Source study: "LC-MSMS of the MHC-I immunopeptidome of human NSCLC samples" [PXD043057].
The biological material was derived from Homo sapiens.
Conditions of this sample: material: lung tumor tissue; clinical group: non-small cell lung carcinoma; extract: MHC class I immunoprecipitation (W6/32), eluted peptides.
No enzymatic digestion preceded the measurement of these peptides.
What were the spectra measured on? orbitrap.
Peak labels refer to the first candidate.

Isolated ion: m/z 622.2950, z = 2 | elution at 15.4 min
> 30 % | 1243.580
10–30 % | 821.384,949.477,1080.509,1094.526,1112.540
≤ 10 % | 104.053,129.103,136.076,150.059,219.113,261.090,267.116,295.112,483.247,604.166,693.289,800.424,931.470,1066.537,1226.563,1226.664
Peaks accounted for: 104.053 is imm. M, 136.076 is imm. Y, 150.059 is y(1), 261.090 is y(2)-18, 267.116 is a(2), 295.112 is b(2), 483.247 is b(7)^2+, 693.289 is y(5), 821.384 is y(6), 931.470 is y(7)-18, 949.477 is y(7), 1066.537 is a(8), 1080.509 is y(8), 1094.526 is b(8), 1243.580 is precursor
Proposed sequence: YMKKREEEM - near certain
Mods: none | Formula: C52H86N14O17S2 | Theoretical neutral mass: 1242.5737 Da | Precursor mass error: +1.4 ppm | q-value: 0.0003 | Protein match: Transmembrane emp24 domain-containing protein 10 (TMED10, P49755) | Location: 167-175 | Organism: Homo sapiens | Stretches of unproven order: R5-E7